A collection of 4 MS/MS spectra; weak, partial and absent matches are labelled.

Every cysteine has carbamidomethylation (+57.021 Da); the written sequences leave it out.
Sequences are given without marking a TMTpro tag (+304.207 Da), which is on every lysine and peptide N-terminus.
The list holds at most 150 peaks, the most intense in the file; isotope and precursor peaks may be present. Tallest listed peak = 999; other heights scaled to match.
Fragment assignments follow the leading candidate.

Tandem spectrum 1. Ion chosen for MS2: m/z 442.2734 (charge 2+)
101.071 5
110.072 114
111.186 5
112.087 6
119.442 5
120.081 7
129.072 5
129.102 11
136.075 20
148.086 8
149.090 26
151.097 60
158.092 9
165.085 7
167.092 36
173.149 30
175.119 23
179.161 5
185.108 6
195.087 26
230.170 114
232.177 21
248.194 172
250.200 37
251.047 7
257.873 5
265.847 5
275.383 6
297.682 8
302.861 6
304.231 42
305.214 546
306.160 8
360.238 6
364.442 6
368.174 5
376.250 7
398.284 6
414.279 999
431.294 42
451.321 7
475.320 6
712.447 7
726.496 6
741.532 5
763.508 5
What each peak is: no ion series assigned
Best match: none found

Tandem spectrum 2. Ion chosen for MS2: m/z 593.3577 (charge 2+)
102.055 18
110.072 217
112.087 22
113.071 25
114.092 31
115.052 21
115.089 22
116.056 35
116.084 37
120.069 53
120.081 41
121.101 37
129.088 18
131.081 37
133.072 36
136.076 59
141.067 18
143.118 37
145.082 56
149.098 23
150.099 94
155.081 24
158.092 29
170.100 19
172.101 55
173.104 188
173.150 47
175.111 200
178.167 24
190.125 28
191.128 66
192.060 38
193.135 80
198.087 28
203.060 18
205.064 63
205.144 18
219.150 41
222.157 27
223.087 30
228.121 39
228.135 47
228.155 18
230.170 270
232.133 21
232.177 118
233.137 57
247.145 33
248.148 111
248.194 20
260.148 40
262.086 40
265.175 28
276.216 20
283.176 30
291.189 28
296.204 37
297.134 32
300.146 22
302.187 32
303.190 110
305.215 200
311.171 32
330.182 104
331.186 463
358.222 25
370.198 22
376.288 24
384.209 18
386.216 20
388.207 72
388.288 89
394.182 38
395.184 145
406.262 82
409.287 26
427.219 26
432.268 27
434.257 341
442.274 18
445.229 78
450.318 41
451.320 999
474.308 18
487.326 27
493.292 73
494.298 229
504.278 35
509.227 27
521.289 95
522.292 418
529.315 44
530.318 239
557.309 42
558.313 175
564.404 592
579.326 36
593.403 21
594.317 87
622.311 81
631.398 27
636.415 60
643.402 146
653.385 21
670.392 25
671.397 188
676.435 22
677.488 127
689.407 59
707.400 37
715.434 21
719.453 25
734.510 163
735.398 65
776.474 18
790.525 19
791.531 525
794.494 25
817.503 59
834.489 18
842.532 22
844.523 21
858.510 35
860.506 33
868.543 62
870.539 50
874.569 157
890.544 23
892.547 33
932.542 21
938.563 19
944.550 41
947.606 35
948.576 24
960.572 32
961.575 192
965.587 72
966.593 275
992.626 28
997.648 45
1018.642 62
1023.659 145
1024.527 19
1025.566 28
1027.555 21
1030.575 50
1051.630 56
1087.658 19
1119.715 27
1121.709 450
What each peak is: no ion series assigned
Best match: not identified

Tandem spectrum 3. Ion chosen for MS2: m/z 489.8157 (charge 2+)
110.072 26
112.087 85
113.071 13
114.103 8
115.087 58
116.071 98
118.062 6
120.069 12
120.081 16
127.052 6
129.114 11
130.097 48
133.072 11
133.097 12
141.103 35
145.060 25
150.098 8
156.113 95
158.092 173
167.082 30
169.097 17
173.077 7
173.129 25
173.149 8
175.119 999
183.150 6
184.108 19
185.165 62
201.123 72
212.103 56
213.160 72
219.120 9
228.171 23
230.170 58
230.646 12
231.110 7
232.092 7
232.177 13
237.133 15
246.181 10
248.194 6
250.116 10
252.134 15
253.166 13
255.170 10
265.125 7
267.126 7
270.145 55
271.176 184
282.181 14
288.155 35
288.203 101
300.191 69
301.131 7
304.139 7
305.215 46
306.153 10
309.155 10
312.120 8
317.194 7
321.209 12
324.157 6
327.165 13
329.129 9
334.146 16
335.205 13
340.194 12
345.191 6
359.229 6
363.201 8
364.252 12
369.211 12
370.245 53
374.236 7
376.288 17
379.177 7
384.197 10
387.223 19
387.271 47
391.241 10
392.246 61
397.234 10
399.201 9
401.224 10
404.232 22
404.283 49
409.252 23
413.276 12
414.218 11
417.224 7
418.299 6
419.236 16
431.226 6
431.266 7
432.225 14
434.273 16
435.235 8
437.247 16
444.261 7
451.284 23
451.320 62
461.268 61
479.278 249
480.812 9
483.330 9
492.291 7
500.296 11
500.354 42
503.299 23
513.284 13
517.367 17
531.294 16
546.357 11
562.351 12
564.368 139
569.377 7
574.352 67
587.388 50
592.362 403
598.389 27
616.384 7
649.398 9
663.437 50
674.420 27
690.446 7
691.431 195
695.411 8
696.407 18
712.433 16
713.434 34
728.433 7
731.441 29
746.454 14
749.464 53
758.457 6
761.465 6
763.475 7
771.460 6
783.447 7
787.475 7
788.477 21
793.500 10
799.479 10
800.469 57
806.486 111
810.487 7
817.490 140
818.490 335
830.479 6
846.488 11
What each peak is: no ion series assigned
Best match: unidentified

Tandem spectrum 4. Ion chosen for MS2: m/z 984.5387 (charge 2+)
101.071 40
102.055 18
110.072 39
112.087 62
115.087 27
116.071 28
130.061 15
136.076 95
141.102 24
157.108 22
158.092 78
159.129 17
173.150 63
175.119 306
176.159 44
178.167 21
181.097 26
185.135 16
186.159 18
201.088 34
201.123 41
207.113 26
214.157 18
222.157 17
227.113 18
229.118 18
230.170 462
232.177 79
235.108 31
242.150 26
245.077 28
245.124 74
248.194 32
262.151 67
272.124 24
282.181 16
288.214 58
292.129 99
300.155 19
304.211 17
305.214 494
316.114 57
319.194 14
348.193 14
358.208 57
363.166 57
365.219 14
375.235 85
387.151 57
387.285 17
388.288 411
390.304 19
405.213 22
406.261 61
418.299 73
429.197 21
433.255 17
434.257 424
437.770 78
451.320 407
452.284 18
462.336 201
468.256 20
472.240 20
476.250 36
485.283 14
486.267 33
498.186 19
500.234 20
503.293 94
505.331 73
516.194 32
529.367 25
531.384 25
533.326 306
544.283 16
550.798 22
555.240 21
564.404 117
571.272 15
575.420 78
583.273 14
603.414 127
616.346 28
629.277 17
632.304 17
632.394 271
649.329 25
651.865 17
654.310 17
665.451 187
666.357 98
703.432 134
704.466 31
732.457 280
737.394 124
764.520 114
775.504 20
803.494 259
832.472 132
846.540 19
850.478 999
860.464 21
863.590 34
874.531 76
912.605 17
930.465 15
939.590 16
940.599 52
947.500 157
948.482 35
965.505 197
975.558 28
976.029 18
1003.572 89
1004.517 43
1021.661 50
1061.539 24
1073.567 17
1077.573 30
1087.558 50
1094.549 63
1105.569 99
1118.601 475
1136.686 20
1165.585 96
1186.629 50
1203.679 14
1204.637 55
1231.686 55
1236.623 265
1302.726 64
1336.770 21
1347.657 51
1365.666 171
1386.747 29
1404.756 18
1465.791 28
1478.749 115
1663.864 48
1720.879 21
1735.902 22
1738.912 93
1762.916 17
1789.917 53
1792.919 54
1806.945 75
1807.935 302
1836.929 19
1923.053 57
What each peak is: no ion series assigned
Best match: unassigned

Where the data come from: In terms of species, the sample is from Homo sapiens. Peptides were produced with trypsin as the protease.